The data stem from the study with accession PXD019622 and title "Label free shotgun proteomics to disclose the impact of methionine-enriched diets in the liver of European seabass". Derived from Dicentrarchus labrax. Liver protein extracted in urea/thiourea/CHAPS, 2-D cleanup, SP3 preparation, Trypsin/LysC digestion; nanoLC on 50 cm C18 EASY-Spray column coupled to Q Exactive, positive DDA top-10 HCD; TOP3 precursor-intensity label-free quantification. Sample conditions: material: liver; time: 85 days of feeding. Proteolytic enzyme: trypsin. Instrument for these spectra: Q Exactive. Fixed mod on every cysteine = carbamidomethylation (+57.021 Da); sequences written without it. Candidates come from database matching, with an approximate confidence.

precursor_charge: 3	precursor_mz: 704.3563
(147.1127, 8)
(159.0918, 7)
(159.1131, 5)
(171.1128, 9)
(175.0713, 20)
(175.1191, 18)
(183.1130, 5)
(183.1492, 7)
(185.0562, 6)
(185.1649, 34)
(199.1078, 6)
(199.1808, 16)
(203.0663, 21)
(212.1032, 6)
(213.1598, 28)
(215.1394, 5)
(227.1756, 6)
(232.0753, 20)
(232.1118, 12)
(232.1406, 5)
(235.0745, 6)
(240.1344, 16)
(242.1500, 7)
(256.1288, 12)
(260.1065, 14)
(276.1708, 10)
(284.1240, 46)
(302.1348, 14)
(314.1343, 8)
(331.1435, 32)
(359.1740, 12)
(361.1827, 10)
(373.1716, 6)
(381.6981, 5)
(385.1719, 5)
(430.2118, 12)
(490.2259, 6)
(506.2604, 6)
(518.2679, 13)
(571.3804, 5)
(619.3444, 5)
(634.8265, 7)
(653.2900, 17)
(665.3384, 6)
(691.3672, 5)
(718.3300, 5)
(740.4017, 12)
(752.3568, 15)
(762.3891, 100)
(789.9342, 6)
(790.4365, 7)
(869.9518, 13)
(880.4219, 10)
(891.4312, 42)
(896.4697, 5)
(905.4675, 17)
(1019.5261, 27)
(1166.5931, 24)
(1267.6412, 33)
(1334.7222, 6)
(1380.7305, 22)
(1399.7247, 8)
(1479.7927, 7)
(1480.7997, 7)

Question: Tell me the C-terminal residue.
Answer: R = arginine.

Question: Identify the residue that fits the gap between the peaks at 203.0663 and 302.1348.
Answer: The step is 99.0685; valine (V) has residue mass 99.0684 and matches it.

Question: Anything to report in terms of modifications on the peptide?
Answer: None to report.

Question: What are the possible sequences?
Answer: DSVACVVLTFKEPFGTQGR (prob. 0.99)

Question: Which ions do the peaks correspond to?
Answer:
int(VA)	171.1128
a2	175.0713
y1	175.1191
b2-H2O	185.0562
int(VL-CO)	185.1649
b2	203.0663
int(VL)	213.1598
int(LT)	215.1394
int(AC)	232.0753
int(CV-CO)	232.1118
y2	232.1406
int(CV)	260.1065
int(FK)	276.1708
b3-H2O	284.1240
b3	302.1348
int(VAC)	331.1435
int(CVV)	359.1740
b4	373.1716
y7(2+)	381.6981
int(VACV)	430.2118
int(TFKE)	506.2604
y5	518.2679
y6	665.3384
y13(2+)	740.4017
y7	762.3891
y14(2+)	789.9342
y14(2+) M+1	790.4365
y15(2+)	869.9518
y8	891.4312
y16-H2O(2+)	896.4697
y16(2+)	905.4675
y9	1019.5261
y10	1166.5931
y11	1267.6412
y12	1380.7305
y13	1479.7927
y13 M+1	1480.7997

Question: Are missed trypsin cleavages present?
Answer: Number missed: 1, directly after K11.

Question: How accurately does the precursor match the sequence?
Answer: Calculation gives m/z 704.3579, hence an error of -2.2 ppm.

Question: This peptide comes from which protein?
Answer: Glucose-6-phosphate 1-dehydrogenase (A0A8C4IPI4), residues 272 to 290 (other genes whose proteins hold it: 3).